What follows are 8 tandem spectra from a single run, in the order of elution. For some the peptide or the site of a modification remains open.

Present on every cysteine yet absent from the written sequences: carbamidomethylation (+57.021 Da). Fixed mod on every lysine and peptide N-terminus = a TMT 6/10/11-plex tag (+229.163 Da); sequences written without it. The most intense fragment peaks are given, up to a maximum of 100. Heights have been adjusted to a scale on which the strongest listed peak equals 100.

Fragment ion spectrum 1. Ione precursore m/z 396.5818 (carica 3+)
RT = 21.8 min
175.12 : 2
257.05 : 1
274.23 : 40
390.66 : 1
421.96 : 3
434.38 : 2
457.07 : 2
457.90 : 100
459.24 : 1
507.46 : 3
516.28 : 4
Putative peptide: ATALSGLAVR
Reliability: probable
Molecular formula: C49[13C]4H95N14[15N]O15 | Calculated mass: 1186.7237 Da | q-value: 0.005
What each peak is: 175.12: y1, 274.23: y2, 457.90: b8 2+, 507.46: b9 2+

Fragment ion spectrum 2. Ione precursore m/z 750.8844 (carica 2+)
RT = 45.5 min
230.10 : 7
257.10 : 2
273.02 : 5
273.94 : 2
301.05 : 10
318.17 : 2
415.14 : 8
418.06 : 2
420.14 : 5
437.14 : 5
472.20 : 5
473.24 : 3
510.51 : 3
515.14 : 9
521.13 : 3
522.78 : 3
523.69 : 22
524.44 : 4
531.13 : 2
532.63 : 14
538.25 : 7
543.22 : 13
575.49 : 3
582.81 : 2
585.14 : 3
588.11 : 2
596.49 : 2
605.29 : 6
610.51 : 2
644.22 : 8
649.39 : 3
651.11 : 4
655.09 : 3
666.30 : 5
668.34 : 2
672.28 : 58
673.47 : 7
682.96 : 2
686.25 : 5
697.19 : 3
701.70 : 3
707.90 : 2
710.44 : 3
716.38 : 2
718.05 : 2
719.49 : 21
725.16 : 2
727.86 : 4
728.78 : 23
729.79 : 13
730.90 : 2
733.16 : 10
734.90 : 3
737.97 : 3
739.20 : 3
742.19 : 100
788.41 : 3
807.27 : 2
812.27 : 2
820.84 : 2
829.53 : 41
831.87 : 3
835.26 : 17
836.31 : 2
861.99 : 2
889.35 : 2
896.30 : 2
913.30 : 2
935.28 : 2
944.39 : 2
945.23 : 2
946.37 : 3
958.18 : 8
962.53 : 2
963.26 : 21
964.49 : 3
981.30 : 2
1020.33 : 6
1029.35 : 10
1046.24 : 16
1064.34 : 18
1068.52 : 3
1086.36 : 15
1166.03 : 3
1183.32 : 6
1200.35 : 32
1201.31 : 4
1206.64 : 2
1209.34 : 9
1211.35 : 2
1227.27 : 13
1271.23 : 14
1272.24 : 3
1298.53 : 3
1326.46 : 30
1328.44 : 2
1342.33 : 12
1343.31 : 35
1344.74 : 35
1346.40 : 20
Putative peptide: ANGAEYQTYVR
Reliability: confident
Molecular formula: C63[13C]4H102N17[15N]O21 | Calculated mass: 1499.7571 Da | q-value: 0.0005
What each peak is: 257.10: y2-NH3, 273.02: a1, 301.05: b1, 415.14: b2, 420.14: y3-NH3, 437.14: y3, 472.20: b3, 515.14: a4 or y8 2+, 521.13: y4-NH3, 538.25: y4, 543.22: b4, 644.22: a5, 655.09: b5-NH3, 666.30: y5, 672.28: b5, 673.47: b5 13C, 742.19: prec-H2O 2+, 812.27: y6-NH3, 829.53: y6, 835.26: b6, 836.31: b6 13C, 946.37: b7-NH3, 958.18: y7, 963.26: b7, 1029.35: y8, 1046.24: b8-H2O, 1064.34: b8, 1086.36: y9, 1183.32: y10-NH3, 1200.35: y10, 1201.31: y10 13C, 1209.34: b9-H2O, 1227.27: b9, 1298.53: a10, 1326.46: b10

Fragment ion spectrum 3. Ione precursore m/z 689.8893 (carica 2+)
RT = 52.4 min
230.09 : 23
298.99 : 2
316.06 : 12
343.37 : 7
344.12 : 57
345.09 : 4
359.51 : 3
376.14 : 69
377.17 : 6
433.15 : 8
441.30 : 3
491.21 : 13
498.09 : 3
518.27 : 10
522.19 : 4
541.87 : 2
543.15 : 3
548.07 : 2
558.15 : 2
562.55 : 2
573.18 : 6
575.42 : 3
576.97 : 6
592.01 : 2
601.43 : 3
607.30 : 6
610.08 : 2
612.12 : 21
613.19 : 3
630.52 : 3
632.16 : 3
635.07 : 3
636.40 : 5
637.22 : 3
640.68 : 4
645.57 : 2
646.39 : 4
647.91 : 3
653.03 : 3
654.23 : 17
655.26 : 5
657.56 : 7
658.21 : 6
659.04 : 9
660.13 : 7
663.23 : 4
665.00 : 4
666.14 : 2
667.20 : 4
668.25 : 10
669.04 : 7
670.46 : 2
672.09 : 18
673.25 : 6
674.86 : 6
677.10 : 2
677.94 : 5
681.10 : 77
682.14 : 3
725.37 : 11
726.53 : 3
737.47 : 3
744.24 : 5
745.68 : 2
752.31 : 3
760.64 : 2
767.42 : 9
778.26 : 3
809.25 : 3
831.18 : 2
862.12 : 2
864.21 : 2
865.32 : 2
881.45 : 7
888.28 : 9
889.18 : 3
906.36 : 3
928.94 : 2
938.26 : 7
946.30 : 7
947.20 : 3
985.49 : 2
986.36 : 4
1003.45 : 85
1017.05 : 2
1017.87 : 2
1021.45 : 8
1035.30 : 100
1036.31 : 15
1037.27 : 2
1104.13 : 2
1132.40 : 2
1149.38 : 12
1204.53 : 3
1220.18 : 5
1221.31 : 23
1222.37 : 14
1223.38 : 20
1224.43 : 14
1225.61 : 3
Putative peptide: NPGNLYDK
Reliability: confident
Molecular formula: C56[13C]8H101N13[15N]2O18 | Calculated mass: 1377.7658 Da | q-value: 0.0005
What each peak is: 316.06: a1, 344.12: b1, 376.14: y1, 377.17: y1 13C, 491.21: y2, 498.09: b3, 518.27: y7 2+, 612.12: b4, 613.19: b4 13C, 654.23: y3, 655.26: y3 13C, 681.10: prec-H2O 2+, 725.37: b5, 726.53: b5 13C, 767.42: y4, 881.45: y5, 888.28: b6, 889.18: b6 13C, 985.49: b7-H2O, 986.36: b7-NH3, 1003.45: b7, 1035.30: y7, 1036.31: y7 13C

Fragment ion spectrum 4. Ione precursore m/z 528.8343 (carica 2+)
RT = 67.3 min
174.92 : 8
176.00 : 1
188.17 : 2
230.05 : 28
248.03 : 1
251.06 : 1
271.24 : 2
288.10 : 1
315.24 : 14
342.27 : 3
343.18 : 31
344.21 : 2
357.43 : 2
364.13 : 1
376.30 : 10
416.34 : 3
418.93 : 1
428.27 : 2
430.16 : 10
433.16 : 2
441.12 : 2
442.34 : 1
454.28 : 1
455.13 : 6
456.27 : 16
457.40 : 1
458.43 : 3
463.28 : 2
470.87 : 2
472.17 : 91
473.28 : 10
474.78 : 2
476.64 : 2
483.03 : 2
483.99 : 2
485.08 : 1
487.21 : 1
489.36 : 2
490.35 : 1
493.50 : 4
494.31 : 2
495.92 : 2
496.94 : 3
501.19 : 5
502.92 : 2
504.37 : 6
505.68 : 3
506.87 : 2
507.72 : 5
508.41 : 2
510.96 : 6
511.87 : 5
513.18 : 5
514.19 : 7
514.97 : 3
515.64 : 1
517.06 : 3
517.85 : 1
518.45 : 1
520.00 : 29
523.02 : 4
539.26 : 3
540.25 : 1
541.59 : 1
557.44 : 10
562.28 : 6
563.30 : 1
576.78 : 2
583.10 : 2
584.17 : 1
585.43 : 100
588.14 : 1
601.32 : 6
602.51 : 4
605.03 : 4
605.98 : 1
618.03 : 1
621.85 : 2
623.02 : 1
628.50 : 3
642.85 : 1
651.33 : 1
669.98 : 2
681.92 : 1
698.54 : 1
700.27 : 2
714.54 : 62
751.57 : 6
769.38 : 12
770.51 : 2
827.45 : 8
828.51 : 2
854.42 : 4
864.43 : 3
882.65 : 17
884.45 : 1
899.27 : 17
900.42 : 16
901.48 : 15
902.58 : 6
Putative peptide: LLEPLSR
Reliability: possible
What each peak is: 315.24: a1, 343.18: b1, 456.27: b2, 457.40: b2 13C, 472.17: y4, 473.28: y4 13C, 520.00: prec-H2O 2+, 557.44: a3, 585.43: b3, 601.32: y5, 714.54: y6, 864.43: b6-H2O, 882.65: b6

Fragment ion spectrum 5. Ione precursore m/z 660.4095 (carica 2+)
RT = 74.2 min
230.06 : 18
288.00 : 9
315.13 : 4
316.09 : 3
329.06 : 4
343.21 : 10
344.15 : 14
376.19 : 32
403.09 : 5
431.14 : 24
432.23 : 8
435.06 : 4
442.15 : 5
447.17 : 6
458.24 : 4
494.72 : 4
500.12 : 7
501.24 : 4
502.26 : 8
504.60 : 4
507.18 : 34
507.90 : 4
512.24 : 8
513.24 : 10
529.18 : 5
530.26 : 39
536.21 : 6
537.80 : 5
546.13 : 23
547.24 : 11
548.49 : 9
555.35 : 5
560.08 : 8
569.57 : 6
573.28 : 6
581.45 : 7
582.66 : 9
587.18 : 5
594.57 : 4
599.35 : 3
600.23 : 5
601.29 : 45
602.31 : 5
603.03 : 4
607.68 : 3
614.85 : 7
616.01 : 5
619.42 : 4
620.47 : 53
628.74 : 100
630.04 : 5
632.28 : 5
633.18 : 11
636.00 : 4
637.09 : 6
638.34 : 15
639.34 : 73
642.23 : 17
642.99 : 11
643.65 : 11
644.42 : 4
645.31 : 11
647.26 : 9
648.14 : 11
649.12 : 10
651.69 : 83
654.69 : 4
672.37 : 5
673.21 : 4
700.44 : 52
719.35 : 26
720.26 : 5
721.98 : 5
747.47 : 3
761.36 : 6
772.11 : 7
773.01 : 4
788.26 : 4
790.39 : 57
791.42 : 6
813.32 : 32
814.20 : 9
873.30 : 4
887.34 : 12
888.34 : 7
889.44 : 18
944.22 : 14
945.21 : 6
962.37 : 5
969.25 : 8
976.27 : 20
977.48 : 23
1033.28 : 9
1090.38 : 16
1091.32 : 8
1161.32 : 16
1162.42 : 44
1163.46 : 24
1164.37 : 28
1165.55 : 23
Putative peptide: NSVAVLMK
Reliability: confident
Molecular formula: C53[13C]8H108N12[15N]2O15S | Calculated mass: 1318.8048 Da | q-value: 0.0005
What each peak is: 344.15: b1, 376.19: y1, 403.09: a2, 431.14: b2, 432.23: b2 13C, 502.26: a3, 507.18: y2, 512.24: b3-H2O, 513.24: b3-NH3, 530.26: b3, 573.28: a4, 601.29: b4, 620.47: y3, 651.69: prec-H2O 2+, 672.37: a5, 700.44: b5, 719.35: y4, 720.26: y4 13C, 790.39: y5, 791.42: y5 13C, 813.32: b6, 814.20: b6 13C, 889.44: y6

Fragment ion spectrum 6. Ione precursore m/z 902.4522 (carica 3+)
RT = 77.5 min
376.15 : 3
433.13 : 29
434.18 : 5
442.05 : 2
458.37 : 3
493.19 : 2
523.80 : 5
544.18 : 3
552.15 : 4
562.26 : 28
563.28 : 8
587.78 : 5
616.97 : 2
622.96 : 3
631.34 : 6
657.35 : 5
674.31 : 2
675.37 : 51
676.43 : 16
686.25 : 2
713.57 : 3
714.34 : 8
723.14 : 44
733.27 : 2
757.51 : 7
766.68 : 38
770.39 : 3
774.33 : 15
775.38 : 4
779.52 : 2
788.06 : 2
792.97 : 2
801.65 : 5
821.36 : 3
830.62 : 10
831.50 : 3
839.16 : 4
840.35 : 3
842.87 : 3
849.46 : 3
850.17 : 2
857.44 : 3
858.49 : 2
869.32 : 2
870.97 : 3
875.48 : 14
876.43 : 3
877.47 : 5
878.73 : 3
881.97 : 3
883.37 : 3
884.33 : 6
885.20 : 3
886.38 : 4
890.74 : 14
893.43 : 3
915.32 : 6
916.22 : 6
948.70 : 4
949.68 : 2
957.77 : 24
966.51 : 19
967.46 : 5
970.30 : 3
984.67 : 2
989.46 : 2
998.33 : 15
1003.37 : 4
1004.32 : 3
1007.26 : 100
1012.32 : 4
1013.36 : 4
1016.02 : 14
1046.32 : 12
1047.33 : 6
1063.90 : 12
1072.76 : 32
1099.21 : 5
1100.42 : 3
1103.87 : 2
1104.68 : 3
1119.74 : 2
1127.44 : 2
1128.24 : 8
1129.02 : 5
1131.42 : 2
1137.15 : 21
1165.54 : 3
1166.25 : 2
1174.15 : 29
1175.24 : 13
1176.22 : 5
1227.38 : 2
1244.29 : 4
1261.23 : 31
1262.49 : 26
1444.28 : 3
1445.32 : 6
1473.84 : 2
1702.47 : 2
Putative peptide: DLGGNDNMGASPDTQQTVIEGK
Reliability: confident
Molecular formula: C106[13C]8H187N29[15N]2O42S | Calculated mass: 2704.3380 Da | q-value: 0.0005
What each peak is: 376.15: y1, 433.13: y2, 434.18: y2 13C, 562.26: y3, 563.28: y3 13C, 631.34: b11 2+, 657.35: y4-H2O, 675.37: y4, 676.43: y4 13C, 686.25: b5, 723.14: y11 2+, 766.68: y12 2+, 774.33: y5, 775.38: y5 13C, 830.62: y14 2+, 857.44: y6-H2O, 858.49: y6-H2O 13C, 875.48: y6, 876.43: y6 13C, 915.32: b7, 957.77: b17-H2O 2+ or b17-NH3 2+, 966.51: b17 2+, 1003.37: y7, 1004.32: y7 13C, 1007.26: b18-H2O 2+, 1016.02: b18 2+, 1046.32: b8, 1047.33: b8 13C, 1063.90: b19-H2O 2+ or b19-NH3 2+, 1072.76: b19 2+, 1131.42: y8, 1137.15: b20 2+, 1165.54: b21 2+, 1174.15: b10, 1175.24: b10 13C, 1261.23: b11, 1702.47: b15

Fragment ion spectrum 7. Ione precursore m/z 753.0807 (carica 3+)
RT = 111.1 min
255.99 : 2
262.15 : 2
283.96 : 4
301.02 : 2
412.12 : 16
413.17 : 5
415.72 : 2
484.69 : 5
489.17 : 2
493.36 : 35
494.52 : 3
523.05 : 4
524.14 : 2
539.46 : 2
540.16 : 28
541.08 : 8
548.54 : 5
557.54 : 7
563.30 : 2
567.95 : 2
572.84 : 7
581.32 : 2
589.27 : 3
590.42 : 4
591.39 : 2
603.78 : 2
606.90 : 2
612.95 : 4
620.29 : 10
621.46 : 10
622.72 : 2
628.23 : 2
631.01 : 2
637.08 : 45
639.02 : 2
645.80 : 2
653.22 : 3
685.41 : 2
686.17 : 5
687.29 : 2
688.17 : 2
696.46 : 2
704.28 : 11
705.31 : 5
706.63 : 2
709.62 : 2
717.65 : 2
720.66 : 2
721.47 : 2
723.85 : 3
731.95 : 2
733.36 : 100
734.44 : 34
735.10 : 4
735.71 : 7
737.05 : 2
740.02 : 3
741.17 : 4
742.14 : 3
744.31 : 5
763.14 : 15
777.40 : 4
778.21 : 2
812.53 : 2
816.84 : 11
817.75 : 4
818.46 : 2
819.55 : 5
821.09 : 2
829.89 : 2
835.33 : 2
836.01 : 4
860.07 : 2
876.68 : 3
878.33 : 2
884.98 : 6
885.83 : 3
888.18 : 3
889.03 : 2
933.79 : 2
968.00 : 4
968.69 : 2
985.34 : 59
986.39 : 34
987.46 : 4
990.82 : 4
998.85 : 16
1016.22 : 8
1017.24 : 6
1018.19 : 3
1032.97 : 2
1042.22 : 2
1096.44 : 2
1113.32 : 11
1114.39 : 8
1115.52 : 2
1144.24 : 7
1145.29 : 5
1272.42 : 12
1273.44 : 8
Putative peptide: GGYILPWQQPALNTNLSR
Reliability: confident
Molecular formula: C100[13C]4H162N27[15N]O28 | Calculated mass: 2256.2218 Da | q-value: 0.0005
What each peak is: 493.36: y9 2+, 620.29: b4, 621.46: y11 2+, 637.08: b9 2+, 686.17: y6-H2O, 687.29: y6-H2O 13C, 704.28: y6, 705.31: y6 13C, 733.36: b5, 734.44: b5 13C, 763.14: y13 2+, 888.18: y8, 889.03: y8 13C, 985.34: y9, 986.39: y9 13C, 998.85: b16 2+, 1016.22: b7, 1017.24: b7 13C, 1113.32: y10, 1114.39: y10 13C, 1272.42: b9, 1273.44: b9 13C

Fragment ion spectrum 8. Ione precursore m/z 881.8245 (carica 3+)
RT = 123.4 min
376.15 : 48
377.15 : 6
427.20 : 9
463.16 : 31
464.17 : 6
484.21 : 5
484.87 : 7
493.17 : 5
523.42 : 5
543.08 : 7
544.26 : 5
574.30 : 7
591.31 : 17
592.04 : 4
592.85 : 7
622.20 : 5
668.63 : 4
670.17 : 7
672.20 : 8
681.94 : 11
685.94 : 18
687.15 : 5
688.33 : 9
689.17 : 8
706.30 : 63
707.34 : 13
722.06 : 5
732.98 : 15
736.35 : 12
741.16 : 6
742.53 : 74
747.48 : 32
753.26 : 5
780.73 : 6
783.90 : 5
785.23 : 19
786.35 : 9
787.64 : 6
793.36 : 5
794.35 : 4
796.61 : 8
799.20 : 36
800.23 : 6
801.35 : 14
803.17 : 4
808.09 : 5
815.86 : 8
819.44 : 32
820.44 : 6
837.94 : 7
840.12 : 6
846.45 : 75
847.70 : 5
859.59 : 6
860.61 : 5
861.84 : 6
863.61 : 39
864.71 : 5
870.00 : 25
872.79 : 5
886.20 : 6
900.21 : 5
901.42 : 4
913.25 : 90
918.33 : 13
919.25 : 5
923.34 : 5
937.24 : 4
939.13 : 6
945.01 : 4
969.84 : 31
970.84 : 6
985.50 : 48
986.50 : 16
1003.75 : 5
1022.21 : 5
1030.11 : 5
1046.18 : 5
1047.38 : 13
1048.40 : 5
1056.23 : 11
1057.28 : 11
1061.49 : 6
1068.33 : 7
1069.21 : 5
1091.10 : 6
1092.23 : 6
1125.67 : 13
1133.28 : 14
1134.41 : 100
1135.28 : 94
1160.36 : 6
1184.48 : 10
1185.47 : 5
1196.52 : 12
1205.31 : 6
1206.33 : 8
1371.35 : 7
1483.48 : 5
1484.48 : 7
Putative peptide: NAQELTVAQGEILEVLDQSK
Reliability: confident
Molecular formula: C109[13C]8H197N27[15N]2O39 | Calculated mass: 2642.4533 Da | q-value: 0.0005
What each peak is: 376.15: y1, 377.15: y1 13C, 463.16: y2, 464.17: y2 13C, 591.31: y3, 672.20: b4, 685.94: b11 2+, 688.33: y4-H2O, 706.30: y4, 707.34: y4 13C, 742.53: b12 2+, 785.23: b5 or y12-H2O 2+, 799.20: b13 2+, 801.35: y5-H2O, 819.44: y5, 820.44: y5 13C, 863.61: b14 2+, 913.25: b15 2+, 918.33: y6, 919.25: y6 13C, 969.84: b16 2+, 985.50: b7, 1047.38: y7, 1048.40: y7 13C, 1091.10: b18 2+, 1125.67: b19-H2O 2+, 1134.41: b19 2+, 1184.48: b9, 1185.47: b9 13C

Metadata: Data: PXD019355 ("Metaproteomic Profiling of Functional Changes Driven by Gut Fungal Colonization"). Taxon: Mus musculus. Gnotobiotic mice were colonized with a bacterial consortium, a fungal consortium, both, or kept germ-free to study how gut fungi change the host proteome. Jejunal tissue was analysed with TMT 6-plex labelling, with several samples mixed in each run. Jejunal tissue lysed by bead-beating, trypsin digested, TMT 6-plex labelled, C18 nanoLC 120 min gradient, Orbitrap Fusion Lumos with MS2 and MS3 (SPS) acquisition. Sample details: material: jejunal tissue. Cleaved with trypsin. Which instrument and fragmentation? Orbitrap Fusion Lumos and CID. Fragment masses are of low resolution, good to about 0.5 m/z.